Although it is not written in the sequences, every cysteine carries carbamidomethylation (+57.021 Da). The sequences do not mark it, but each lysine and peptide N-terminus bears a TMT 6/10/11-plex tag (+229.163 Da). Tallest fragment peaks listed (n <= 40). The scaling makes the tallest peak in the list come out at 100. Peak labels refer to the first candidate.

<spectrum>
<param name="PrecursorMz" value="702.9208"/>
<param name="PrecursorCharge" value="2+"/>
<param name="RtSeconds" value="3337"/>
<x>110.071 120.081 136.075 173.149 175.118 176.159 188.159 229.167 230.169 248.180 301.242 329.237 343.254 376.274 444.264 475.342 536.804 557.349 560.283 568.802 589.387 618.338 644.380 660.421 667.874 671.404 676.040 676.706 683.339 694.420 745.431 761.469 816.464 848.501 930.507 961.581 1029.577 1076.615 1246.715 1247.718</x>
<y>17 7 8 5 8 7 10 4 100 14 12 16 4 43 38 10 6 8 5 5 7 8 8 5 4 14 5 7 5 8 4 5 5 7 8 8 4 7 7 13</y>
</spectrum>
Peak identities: 376.27 y1 +K; 475.34 y2 +V; 589.39 y3 +N; 660.42 y4 +A; 761.47 y5 +T; 848.50 y6 +S; 961.58 y7 +L; 1076.62 y8 +D; 329.24 b1 +V; 444.26 b2 +D; 557.35 b3 +L; 644.38 b4 +S; 745.43 b5 +T; 816.46 b6 +A; 930.51 b7 +N; 1029.58 b8 +V; 301.24 a1; 230.17 whole tag
Candidates, best first:
* VDLSTANVK - 99%
Modifications: only the fixed ones
Calculated monoisotopic mass: 1403.8390 Da
Mass error: -8.5 ppm
Explained intensity: 63%
Bonds covered: 8 of 8
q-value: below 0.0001
Organism: Mus musculus
Measured neutral mass: 1403.827 Da

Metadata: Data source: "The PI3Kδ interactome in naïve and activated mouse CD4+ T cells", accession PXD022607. organism=Mus musculus. Digestion protease: trypsin. Spectra were acquired by HCD fragmentation; the instrument was Q Exactive Plus.